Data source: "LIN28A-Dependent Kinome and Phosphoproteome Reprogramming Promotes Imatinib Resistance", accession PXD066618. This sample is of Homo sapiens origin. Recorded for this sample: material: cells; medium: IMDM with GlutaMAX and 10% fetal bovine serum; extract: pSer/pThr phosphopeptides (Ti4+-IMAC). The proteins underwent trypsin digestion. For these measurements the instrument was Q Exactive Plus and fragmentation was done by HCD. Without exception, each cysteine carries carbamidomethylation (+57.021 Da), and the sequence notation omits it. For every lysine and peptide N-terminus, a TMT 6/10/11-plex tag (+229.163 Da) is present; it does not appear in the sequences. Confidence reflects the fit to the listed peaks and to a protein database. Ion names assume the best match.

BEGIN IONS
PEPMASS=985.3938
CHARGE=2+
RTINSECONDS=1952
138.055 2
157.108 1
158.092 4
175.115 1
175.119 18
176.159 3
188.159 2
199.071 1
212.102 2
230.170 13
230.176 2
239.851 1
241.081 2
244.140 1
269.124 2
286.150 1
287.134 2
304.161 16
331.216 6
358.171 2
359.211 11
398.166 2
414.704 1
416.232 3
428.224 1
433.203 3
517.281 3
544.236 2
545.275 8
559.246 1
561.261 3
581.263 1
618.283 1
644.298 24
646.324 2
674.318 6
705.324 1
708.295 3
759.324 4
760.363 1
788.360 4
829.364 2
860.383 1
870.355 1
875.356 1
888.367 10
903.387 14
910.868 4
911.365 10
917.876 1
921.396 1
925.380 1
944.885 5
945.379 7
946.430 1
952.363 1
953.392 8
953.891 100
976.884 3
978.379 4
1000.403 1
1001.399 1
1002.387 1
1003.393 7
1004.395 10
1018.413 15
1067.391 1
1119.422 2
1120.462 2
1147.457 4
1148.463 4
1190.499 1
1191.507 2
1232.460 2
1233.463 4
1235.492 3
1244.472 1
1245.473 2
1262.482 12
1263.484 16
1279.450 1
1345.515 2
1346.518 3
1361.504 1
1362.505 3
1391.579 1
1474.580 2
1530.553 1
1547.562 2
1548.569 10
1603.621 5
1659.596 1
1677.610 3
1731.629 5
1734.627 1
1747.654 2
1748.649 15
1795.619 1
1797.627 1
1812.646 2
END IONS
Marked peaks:
175.119 → y1
304.161 → y2
433.203 → y3
561.261 → y4
708.295 → y5
952.363 → y7
1067.391 → y8
359.211 → b1
416.232 → b2
545.275 → b3
674.318 → b4
788.360 → b5
903.387 → b6
1018.413 → b7
1147.457 → b8
1262.482 → b9
157.108 → y1-H2O
158.092 → y1-NH3
286.150 → y2-H2O
287.134 → y2-NH3
544.236 → y4-NH3
644.298 → y5-CH4SO
759.324 → y6-CH4SO
888.367 → y7-CH4SO
1003.393 → y8-CH4SO
1232.460 → y10-CH4SO
1361.504 → y11-CH4SO
1547.562 → y13-CH4SO
1000.403 → b7-H2O
1244.472 → b9-H2O
1345.515 → b10-CH4SO
331.216 → a1
517.281 → a3
646.324 → a4
760.363 → a5
953.392 → p-CH4SO 2+
976.884 → p-NH3 2+
230.170 → cleaved tag
1148.463 → b8 M+1
1263.484 → b9 M+1
1346.518 → b10-CH4SO M+1
Best candidate: EGEENDDEDM[Oxidation]QEER (99%)
PTMs: oxidation on M10 | Formula: C72[13C]4H117N20[15N]O38S | Backbone bonds with an ion: 13 of 13 | Protein match: DNA-directed RNA polymerase I subunit RPA1 (POLR1A, O95602) | Species: Homo sapiens | Order taken from the database: none